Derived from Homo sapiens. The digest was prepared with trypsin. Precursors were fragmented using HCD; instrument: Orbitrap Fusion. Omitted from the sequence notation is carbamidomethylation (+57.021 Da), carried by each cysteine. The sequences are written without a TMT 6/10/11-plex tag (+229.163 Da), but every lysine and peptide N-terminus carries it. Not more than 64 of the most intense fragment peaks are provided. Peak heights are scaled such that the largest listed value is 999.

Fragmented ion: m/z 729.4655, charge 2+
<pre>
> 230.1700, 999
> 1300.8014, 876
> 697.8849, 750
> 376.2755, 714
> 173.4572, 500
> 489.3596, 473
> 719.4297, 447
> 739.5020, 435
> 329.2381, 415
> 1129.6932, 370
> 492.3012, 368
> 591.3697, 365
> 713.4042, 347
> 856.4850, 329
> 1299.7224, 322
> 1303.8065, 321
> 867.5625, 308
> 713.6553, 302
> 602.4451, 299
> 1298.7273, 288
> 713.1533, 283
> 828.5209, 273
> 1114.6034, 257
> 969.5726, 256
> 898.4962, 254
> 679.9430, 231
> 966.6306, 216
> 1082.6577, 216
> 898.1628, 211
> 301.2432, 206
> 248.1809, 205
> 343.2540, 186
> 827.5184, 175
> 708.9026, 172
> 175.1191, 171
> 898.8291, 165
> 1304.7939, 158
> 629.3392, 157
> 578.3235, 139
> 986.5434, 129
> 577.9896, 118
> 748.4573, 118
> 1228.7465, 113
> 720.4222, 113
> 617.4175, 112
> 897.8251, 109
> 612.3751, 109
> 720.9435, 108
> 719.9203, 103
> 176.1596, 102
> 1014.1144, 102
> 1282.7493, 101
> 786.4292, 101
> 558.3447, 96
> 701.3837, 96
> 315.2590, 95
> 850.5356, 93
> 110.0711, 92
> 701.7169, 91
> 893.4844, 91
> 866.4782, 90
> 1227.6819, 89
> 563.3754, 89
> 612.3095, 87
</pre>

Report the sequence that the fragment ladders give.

In neutral form, the 2+ precursor at m/z 729.4655 has a mass of 1456.916 Da.

y series | from C-terminus | start H2O + H+ (19.018):
y1 376.2755: +357.2577 = K(+229.16)
y2 489.3596: +113.0841 = L/I
y3 602.4451: +113.0855 = L/I
y4 739.5020: +137.0569 = H
y5 867.5625: +128.0605 = Q
y6 966.6306: +99.0681 = V
y7 1129.6932: +163.0626 = Y
Spacing between the final y ion and MH+: 328.23 = V with the terminal +229.16

b series, N-terminal end first, starting from the mass of a proton (1.007):
b1 329.2381: +328.2308 = V with the terminal +229.16
b2 492.3012: +163.0631 = Y
b3 591.3697: +99.0685 = V
b4 719.4297: +128.0600 = Q
b5 856.4850: +137.0553 = H
b6 969.5726: +113.0876 = L/I
b7 1082.6577: +113.0851 = L/I
Remaining mass between the last b ion and MH+ - H2O: 357.26 = K(+229.16)

The matched peptide reads VYVQHLLK and has a calculated mass of 1456.917 Da. The steps do not tell L from I, so the letters chosen there are not shown by the ladders.

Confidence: 99%
Peak assignments:
imm(H) 110.0711
whole tag 230.1700
a1 301.2432
b1 329.2381
y1 376.2755
y2 489.3596
b2 492.3012
a3 563.3754
b3 591.3697
y3 602.4451
b4 719.4297
y4 739.5020
y5-NH3 850.5356
b5 856.4850
y5 867.5625
y6 966.6306
b6 969.5726
b7 1082.6577
y7 1129.6932